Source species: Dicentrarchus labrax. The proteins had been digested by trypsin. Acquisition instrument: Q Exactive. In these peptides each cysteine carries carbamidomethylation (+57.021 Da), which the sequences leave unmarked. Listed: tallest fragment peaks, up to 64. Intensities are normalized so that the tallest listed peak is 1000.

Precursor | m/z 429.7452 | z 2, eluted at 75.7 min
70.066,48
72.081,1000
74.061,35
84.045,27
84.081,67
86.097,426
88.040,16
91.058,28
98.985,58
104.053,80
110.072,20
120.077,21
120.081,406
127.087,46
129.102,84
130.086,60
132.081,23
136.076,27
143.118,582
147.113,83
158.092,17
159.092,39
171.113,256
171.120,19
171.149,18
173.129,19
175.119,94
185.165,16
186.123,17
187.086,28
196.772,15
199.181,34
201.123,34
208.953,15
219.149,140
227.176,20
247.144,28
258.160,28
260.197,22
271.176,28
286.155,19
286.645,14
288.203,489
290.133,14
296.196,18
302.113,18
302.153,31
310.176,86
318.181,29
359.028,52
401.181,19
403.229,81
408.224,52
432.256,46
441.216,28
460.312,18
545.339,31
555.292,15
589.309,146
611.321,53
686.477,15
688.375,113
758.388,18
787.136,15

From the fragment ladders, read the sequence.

From precursor m/z 429.7452 and charge 2+, the neutral mass comes to 857.476 Da.

The y ladder begins at 19.018 (water plus a proton) and is read from the C-terminus:
y1 175.119: +156.101 = R
y2 288.203: +113.084 = L/I
y3 403.229: +115.026 = D
y4 589.309: +186.080 = W
y5 688.375: +99.066 = V
Interval from the last y ion to the full peptide (MH+): 170.11 = tentatively A + V, or G + L/I, order unknown

Reading, N- to C-terminus: <gap 170.11>VWDLR (unresolved stretches are given as masses). L = Leu or Ile.

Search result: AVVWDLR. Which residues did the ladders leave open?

- AV: calculated 170.106, observed 170.11
Peptide mass: 857.476 Da (calculated).

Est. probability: 0.98
Peak identities:
mz,ion
72.081,imm. V
86.097,imm. L/I
88.040,imm. D
143.118,a2
158.092,y1-NH3
159.092,imm. W
171.113,b2
175.119,y1
271.176,y2-NH3
286.155,y4-H2O²⁺
286.645,y4-NH3²⁺
288.203,y2
302.113,int WD
401.181,int VWD
403.229,y3
589.309,y4
688.375,y5